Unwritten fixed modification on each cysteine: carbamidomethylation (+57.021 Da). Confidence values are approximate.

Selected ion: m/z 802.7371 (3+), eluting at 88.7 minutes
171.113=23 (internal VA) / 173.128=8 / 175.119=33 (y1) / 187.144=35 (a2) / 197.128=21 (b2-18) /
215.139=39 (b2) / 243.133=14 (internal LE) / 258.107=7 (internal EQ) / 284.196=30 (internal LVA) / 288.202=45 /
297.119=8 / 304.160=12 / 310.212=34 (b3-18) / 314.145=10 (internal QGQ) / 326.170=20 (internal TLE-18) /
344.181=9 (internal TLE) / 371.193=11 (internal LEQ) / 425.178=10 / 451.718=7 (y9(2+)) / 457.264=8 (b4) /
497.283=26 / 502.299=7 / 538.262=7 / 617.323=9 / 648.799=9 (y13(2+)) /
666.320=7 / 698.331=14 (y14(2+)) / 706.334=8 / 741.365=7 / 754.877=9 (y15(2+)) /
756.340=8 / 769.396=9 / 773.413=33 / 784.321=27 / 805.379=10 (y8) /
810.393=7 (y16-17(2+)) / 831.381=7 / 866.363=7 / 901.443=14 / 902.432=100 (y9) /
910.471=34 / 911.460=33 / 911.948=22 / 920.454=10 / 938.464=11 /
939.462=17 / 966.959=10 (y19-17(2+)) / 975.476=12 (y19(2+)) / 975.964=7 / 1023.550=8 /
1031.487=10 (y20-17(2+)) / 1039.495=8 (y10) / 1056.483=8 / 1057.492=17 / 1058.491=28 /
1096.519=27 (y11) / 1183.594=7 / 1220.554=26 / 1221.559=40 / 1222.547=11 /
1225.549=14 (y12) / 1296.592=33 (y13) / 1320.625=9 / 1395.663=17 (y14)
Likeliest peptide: LTLEQGQQLVAEGHPGAN(+0.98)QASTR [tentative, 50%]; alternatively LTLEQGQQLVAEGHPGANQ(+0.98)ASTR [tentative, 40%]
Taxon: Mus musculus

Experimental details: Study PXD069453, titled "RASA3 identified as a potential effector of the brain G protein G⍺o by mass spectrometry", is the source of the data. Sample: Mus musculus. Sample details: material: whole brain lysate immunoprecipitate; treatment: anti-Gαo IP, GTPγS; dose: 100 µM nucleotide; extract: gel plug in-gel tryptic digest. The digesting enzyme was trypsin. Recorded on Q Exactive Plus.